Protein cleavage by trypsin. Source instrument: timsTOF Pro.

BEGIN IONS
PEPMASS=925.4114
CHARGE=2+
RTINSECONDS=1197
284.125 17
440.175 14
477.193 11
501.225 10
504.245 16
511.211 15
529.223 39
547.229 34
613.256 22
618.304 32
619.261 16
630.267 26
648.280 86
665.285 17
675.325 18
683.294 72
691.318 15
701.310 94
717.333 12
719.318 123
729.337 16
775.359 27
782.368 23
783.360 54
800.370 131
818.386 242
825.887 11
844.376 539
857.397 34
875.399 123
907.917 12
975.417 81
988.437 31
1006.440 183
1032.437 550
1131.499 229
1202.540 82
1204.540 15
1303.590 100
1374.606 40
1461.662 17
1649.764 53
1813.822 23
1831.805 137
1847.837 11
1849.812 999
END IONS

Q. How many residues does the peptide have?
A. Peptide length = 18 residues.

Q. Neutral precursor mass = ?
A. The value is 1848.808 Da, the product of (m/z − 1.00728) and 2.

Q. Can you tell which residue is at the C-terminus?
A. R, that is, arginine.

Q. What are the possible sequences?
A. EATSSATAVGMPQDDVDR
Conf.: secure, 99%

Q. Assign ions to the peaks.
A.
- 504.245: y4+
- 619.261: y5+
- 844.376: y7+
- 975.417: y8+
- 1032.437: y9+
- 1131.499: y10+
- 1202.540: y11+
- 1303.590: y12+
- 1374.606: y13+
- 1461.662: y14+
- 1649.764: y16+
- 547.229: b6+
- 648.280: b7+
- 719.318: b8+
- 818.386: b9+
- 875.399: b10+
- 1006.440: b11+
- 284.125: b3-H2O+
- 529.223: b6-H2O+
- 630.267: b7-H2O+
- 701.310: b8-H2O+
- 800.370: b9-H2O+
- 857.397: b10-H2O+
- 988.437: b11-H2O+
- 691.318: a8+
- 1849.812: p+

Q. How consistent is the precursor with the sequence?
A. We calculate m/z 925.4153, so the error is -4.2 ppm.

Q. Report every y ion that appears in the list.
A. y4, y5, y7, y8, y9, y10, y11, y12, y13, y14 and y16.

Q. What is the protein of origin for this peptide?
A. Uncharacterized protein (PDIGIT_LOCUS13744, A0A9W4XQI3), residues 99 to 116.